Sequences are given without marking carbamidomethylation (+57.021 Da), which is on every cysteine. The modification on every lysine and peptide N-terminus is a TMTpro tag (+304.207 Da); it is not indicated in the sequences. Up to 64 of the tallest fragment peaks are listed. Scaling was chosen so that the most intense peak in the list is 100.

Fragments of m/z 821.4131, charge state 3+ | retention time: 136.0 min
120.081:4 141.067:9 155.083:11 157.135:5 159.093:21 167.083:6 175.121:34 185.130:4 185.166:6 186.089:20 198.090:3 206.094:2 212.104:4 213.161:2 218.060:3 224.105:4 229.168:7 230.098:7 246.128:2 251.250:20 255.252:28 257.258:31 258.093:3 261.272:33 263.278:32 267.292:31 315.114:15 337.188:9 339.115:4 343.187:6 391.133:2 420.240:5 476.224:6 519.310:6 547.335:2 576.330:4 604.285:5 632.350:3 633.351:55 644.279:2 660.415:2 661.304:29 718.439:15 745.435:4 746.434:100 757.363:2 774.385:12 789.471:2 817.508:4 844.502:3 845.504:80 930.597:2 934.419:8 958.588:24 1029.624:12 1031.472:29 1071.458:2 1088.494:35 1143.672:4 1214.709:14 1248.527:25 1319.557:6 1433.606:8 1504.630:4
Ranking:
- DVGGIVLANACGPCIGQWDR: 99%
Calculated monoisotopic mass: 2461.2167 Da | Share of listed intensity explained: 70% | Backbone bonds with an ion: 18 of 19 | Organism: Cricetulus griseus | Observed mass: 2461.217 Da
Peak identities: 175.121 (y_1); 476.224 (y_3); 604.285 (y_4); 661.304 (y_5); 774.385 (y_6); 934.419 (y_7); 1031.472 (y_8); 1088.494 (y_9); 1248.527 (y_10); 1319.557 (y_11); 1433.606 (y_12); 1504.630 (y_13); 420.240 (b_1); 519.310 (b_2); 576.330 (b_3); 633.351 (b_4); 746.434 (b_5); 845.504 (b_6); 958.588 (b_7); 1029.624 (b_8); 1143.672 (b_9); 1214.709 (b_10); 644.279 (y_5-NH3); 757.363 (y_6-NH3); 1071.458 (y_9-NH3); 718.439 (a_5); 817.508 (a_6); 930.597 (a_7); 155.083 (internal GP); 157.135 (internal LA-CO); 185.130 (internal LA); 185.166 (internal IV-CO); 186.089 (internal AN); 213.161 (internal IV); 218.060 (internal CG); 315.114 (internal CGP); 159.093 (imm. W)

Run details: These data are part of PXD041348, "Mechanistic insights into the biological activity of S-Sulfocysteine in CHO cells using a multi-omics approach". Derived from Cricetulus griseus. Sample details: run type: fraction series; strain: CHO-K1 GS; material: cells; extract: tryptic peptides, high pH reversed-phase fraction; fraction: fraction 3. Enzymatic digestion was performed using trypsin. Spectra from timsTOF Pro.